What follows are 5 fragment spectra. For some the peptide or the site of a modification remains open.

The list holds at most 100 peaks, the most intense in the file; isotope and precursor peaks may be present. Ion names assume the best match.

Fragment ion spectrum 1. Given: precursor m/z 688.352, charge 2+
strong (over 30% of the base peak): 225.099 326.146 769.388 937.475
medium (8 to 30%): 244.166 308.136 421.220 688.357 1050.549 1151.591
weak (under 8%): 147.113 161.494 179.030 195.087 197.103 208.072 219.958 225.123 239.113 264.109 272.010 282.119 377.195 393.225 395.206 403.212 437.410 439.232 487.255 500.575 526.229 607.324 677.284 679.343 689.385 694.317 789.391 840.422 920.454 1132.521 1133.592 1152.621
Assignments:
937.48  y9
225.10  b2
326.15  b3
769.39  y7
308.14  b3-18
1151.59  y11
1050.55  y10
421.22  b4-18
688.36  precursor^2+
244.17  y2
840.42  y8
526.23  PANNE internal
439.23  b4
920.45  y9-17
197.10  a2
679.34  precursor-18^2+
487.26  y4
607.32  b6
1133.59  y11-18
1132.52  b11
239.11  HT internal
147.11  y1
Top candidate: SHTLPAPANNEPK (almost certain, 99%)

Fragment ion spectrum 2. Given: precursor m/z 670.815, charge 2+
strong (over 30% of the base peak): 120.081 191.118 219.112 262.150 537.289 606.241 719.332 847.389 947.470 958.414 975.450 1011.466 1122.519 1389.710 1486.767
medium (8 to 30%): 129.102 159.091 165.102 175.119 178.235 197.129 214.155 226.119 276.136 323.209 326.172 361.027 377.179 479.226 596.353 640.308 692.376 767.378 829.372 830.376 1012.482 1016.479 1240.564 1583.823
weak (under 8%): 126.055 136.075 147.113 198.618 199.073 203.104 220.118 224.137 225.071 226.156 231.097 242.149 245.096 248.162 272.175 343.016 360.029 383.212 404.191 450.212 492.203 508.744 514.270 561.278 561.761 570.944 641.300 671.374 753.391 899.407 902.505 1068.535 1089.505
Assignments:
847.39  y7
120.08  immonium F
719.33  y6
1122.52  y9
975.45  y8
606.24  y5
262.15  y2
219.11  b2
191.12  a2
958.41  y8-17
276.14  FQ internal
175.12  y1
214.16  QL-28 internal
377.18  y3
479.23  y8-18^2+
829.37  y7-18
404.19  FQQ internal
492.20  y4
561.76  y9^2+
242.15  QL internal
220.12  b2 13C
Top candidate: AFFQQLNDDSR (almost certain, 99%)

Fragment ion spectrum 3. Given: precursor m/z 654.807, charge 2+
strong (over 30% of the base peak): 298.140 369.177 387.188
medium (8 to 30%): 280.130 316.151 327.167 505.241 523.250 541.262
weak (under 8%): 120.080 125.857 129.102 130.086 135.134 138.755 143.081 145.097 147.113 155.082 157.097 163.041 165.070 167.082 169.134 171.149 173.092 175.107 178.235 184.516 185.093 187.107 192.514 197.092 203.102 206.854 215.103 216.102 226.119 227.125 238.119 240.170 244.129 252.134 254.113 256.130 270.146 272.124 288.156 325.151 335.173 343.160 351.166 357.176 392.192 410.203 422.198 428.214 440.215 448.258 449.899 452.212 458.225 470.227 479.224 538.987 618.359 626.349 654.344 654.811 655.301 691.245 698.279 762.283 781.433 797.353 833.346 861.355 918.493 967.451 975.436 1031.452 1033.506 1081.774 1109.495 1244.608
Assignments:
654.81  precursor^2+
335.17  y3
1033.51  y9
147.11  y1
448.26  y4
762.28  b6
618.36  y6
781.43  y7
1031.45  b9
861.36  b7
129.10  y1-18
918.49  y8
691.25  b5
130.09  y1-17
797.35  b7-64
Top candidate: M[+15.9949]QDHYAVLGMK (about even, 60%)

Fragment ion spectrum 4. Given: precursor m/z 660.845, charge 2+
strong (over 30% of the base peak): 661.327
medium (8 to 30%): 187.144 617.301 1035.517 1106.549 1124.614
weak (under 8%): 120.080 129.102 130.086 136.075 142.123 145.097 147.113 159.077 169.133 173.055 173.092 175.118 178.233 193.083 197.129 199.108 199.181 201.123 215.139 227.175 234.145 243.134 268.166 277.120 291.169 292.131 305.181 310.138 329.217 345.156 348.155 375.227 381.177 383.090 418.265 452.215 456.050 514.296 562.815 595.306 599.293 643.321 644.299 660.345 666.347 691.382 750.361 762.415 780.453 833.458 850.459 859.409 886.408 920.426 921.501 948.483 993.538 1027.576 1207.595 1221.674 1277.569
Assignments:
1106.55  y11
1035.52  y10
187.14  a2
197.13  b2-18
1207.60  y12
833.46  y8
948.48  y9
215.14  b2
199.18  IL-28 internal
762.42  y7
418.27  y4
691.38  y6
268.17  b3-18
305.18  y3
145.10  TA-28 internal
595.31  y12-18^2+
227.18  IL internal
147.11  y1
234.15  y2
129.10  y1-18
173.09  TA internal
159.08  AS internal
345.16  AC[+57.0215]I internal
130.09  y1-17
Top candidate: ITASDAAC[+57.0215]ILASK (almost certain, 99%)

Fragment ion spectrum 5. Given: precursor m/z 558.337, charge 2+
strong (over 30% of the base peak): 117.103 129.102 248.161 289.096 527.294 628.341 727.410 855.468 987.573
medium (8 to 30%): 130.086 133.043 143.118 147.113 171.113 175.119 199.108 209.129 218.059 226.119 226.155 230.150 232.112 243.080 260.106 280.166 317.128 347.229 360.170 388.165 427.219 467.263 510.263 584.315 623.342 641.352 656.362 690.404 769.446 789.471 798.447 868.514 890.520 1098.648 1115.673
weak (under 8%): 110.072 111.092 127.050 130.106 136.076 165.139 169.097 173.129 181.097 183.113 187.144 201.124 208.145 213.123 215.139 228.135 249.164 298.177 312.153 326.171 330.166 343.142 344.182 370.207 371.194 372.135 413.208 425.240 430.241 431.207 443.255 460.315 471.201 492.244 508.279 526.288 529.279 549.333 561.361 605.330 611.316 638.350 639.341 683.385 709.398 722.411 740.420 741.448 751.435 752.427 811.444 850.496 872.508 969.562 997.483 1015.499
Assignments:
129.10  y1-18
987.57  y9
248.16  y2
147.11  y1
226.16  b2
890.52  y8
769.45  b7
130.09  y1-17
1115.67  precursor
789.47  y7
347.23  y3
427.22  PTVE internal
230.15  y2-18
690.40  y6
209.13  b2-17
656.36  b6
868.51  b8
280.17  PTV-18 internal
641.35  PTVETL internal
561.36  y5
969.56  b9
298.18  PTV internal
751.44  b7-18
549.33  precursor-18^2+
460.32  y4
850.50  b8-18
326.17  ETL-18 internal
872.51  y8-18
330.17  TVE internal
741.45  a7
638.35  b6-18
249.16  y2 13C
208.15  b2-18
312.15  TVE-18 internal
344.18  ETL internal
639.34  b6-17
130.11  y1-18 13C
Top candidate: KPTVETLVTK (almost certain, 99%)

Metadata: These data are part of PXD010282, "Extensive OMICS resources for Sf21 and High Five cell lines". Species in the dataset: Spodoptera frugiperda and Trichoplusia ni. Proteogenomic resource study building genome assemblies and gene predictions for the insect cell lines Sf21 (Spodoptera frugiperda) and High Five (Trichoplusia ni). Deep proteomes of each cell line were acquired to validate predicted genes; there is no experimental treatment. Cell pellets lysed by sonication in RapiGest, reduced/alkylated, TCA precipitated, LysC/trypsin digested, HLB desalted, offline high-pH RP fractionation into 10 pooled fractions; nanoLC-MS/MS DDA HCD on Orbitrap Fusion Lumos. Protein digestion was performed with trypsin. Fragment peaks have been charge-reduced to 1+ wherever their charge could be determined.